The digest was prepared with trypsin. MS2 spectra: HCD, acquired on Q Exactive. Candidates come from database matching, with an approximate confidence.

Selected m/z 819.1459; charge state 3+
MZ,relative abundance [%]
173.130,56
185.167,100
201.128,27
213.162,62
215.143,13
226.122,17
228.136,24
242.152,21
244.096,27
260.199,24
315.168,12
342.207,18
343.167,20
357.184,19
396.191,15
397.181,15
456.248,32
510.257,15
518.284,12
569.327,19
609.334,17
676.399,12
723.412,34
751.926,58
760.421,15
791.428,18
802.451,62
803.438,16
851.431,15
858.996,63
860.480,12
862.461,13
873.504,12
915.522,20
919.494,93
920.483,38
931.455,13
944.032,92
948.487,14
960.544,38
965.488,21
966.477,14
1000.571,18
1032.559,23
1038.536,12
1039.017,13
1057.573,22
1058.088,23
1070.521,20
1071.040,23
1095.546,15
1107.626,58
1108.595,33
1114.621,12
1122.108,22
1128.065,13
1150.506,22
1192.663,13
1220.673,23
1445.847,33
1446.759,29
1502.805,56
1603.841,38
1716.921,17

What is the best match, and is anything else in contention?
IVENLGILTGPQLFSLNKEELK
Chance of being right: 0.99

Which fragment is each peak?
185.167: a2
213.162: b2
228.136: int(NL)
260.199: y2
315.168: int(SLN)
342.207: b3
456.248: b4
518.284: y4
569.327: b5
609.334: b6-NH3
723.412: y12(2+)
751.926: y13(2+)
760.421: y6
802.451: y14(2+)
858.996: y15(2+)
873.504: y7
915.522: y16(2+)
944.032: y17(2+)
960.544: y8
1000.571: y18(2+)
1107.626: b11
1122.108: y20(2+)
1220.673: y10
1502.805: y13
1603.841: y14
1716.921: y15